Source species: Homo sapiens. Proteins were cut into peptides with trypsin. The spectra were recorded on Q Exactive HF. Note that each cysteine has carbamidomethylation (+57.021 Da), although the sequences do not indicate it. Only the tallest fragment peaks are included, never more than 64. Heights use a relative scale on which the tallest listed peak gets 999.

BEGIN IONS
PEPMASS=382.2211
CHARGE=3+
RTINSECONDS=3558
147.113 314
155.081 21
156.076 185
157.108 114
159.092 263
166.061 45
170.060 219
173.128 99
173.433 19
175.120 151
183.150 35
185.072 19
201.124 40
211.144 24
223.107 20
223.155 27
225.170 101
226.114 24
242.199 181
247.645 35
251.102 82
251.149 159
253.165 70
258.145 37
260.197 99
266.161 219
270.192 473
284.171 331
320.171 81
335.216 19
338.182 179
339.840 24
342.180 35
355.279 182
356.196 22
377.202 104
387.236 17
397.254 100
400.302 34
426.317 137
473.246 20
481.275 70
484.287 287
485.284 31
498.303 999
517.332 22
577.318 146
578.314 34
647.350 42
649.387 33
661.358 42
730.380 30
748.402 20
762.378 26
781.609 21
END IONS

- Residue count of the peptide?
  Residue count: 9.

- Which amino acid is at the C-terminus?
  Lysine [K].

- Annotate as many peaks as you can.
  * 147.113 = y1 +K
* 284.171 = y2 +H
* 397.254 = y3 +L
* 484.287 = y4 +S
* 647.350 = y5 +Y
* 762.378 = y6 +D
* 270.192 = b2 +RL
* 498.303 = b4 +LD
* 748.402 = b6 +YS
* 266.161 = y2-H2O
* 253.165 = b2-NH3
* 481.275 = b4-NH3
* 242.199 = a2
* 355.279 = a3
* 173.128 = int SL-CO
* 201.124 = int SL
* 223.107 = int YS-CO
* 223.155 = int LH-CO
* 251.102 = int YS
* 251.149 = int LH
* 320.171 = int SLH-H2O
* 338.182 = int SLH

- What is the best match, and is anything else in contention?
  1. RLLDYSLHK, 0.99

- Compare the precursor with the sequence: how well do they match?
  With a calculated m/z of 382.2206, the error comes to +1.2 ppm.

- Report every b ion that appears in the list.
  b2, b4 and b6.